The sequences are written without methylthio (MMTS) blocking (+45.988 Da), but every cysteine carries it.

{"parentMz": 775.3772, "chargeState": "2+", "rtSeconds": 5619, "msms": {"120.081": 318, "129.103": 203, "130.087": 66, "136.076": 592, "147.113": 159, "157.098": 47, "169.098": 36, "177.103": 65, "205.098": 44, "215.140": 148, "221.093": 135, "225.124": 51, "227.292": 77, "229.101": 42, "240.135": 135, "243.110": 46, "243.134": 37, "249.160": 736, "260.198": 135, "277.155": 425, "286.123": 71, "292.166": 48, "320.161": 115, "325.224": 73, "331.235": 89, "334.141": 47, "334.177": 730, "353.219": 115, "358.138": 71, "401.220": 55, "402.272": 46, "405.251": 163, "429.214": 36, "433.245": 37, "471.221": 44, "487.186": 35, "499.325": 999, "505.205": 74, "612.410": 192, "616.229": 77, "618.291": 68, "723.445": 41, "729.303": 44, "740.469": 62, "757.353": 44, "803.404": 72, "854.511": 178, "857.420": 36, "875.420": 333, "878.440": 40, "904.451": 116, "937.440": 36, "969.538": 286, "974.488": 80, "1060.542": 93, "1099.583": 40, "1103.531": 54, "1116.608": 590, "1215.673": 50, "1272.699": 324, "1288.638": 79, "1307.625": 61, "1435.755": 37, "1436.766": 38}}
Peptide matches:
#1 ELGFEVPMEEEIK | 0.99
Modifications: none
Elemental formula: C69H108N14O24S
Error: +1.1 ppm
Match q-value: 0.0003
Precursor neutral mass: 1548.740 Da
Annotation: 147.113 = y_1 | 260.198 = y_2 | 875.420 = y_7 | 974.488 = y_8 | 1103.531 = y_9 | 1307.625 = y_11 | 243.134 = b_2 | 129.103 = y_1-18 | 130.087 = y_1-17 | 225.124 = b_2-18 | 429.214 = b_4-18 | 215.140 = a_2 | 120.081 = F immonium

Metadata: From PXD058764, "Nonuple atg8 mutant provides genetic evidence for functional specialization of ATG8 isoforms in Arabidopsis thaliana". The biological material was derived from Arabidopsis thaliana. Sample conditions: strain: Col-0; material: seedlings, 7-day-old; extract: streptavidin pull-down of biotinylated proteins, on-bead trypsin digest. Protein cleavage by trypsin. Mass spectrometer: Orbitrap Exploris 480. Fragmentation method: HCD.